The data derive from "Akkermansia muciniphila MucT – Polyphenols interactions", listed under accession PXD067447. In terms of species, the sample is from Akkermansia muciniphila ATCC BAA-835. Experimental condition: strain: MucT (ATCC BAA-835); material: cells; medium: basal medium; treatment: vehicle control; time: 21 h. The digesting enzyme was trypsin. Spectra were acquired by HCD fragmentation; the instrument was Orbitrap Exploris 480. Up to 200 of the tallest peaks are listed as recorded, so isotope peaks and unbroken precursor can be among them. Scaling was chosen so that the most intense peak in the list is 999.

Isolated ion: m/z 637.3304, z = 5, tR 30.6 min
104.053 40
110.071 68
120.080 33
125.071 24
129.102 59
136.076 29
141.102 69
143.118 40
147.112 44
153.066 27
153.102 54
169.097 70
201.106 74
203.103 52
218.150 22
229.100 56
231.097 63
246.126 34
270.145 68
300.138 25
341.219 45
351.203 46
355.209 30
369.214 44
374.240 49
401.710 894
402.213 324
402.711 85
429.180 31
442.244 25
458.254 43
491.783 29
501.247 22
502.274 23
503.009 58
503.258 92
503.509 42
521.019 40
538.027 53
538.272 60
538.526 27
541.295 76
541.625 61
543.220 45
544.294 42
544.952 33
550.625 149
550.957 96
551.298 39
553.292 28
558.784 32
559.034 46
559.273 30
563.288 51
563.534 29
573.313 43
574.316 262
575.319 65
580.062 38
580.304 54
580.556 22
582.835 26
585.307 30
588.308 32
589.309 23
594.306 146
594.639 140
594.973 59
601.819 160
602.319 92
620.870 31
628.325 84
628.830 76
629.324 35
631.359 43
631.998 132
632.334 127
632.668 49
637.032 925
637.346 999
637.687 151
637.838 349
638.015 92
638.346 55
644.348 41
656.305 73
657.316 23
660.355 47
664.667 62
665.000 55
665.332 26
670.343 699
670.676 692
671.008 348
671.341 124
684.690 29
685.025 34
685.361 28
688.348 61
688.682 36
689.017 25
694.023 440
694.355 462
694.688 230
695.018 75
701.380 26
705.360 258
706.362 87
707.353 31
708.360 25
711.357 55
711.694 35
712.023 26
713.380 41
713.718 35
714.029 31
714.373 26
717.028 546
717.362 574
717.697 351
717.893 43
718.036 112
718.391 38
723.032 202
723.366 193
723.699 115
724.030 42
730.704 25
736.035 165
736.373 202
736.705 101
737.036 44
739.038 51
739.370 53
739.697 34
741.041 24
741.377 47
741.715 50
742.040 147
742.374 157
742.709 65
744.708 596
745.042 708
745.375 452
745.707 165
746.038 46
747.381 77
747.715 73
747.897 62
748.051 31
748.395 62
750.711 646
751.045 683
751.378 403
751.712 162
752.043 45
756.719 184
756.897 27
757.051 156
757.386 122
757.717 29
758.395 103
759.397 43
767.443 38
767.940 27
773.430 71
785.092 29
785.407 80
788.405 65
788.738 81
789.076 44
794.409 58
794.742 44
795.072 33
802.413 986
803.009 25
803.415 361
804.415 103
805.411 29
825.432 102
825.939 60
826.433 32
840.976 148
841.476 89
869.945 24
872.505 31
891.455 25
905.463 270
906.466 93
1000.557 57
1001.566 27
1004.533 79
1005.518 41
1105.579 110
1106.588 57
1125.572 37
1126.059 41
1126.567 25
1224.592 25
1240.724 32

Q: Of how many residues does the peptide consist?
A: Length: 28 residues.

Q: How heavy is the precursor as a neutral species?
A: With 1.00728 as the proton mass, (m/z − 1.00728) × 5 = 3181.616 Da.

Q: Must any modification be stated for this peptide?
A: No, none.

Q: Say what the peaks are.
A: y1 +K 147.112, y3 +NL 374.240, y5 +AE 574.316, y6 +M 705.360, y7 +P 802.413, y7^2 401.710, y8^2 +L 458.254, y19^3 711.357, b7^2 442.244, b10^2 +APL 582.835, b12^2 +FN 713.380, b13^2 +S 756.897, b14^2 +H 825.432, b14^3 550.625, b15^3 +M 594.306, b16^3 +L 631.998, b17^3 +D 670.343, b18^3 +A 694.023, b19^3 +S 723.032, b20^3 +T 756.719, b21^3 +L 794.409, y1-H2O 129.102, b6-NH3^2 369.214, b13-H2O^2 747.897, b13-NH3^2 748.395, b20-H2O^2 1125.572, b20-NH3^2 1126.059, internal-AP-CO 141.102, internal-AP 169.097, internal-PM-CO 201.106, internal-PM 229.100, internal-PMA 300.138, internal-PMAE 429.180, internal-PMAEN 543.220, internal-PMAENL 656.305, M immonium 104.053, H immonium 110.071, F immonium 120.080, y7^2 M+1 402.213, y7^2 M+2 402.711, b14^3 M+1 550.957, y5 M+1 575.319, b15^3 M+1 594.639, b15^3 M+2 594.973, b16^3 M+1 632.334, b16^3 M+2 632.668, b17^3 M+1 670.676, b17^3 M+2 671.008, b17^3 M+3 671.341, b18^3 M+1 694.355, b18^3 M+2 694.688, b18^3 M+3 695.018, y6 M+1 706.362, y19^3 M+1 711.694, y19^3 M+2 712.023, b19^3 M+1 723.366, b19^3 M+2 723.699, b19^3 M+3 724.030, b20^3 M+1 757.051, b20^3 M+2 757.386, b20^3 M+3 757.717, b21^3 M+1 794.742, b21^3 M+2 795.072, y7 M+1 803.415, y7 M+2 804.415, y7 M+3 805.411, b14^2 M+1 825.939, b14^2 M+2 826.433, b20-NH3^2 M+1 1126.567

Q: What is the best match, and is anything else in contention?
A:
* RRVERGEAPLFNSHMLDASTLPMAENLK [very high, 99%]

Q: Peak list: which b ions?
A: b7, b10, b12, b13, b14, b15, b16, b17, b18, b19, b20 and b21.

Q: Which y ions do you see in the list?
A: y1, y3, y5, y6, y7, y8 and y19.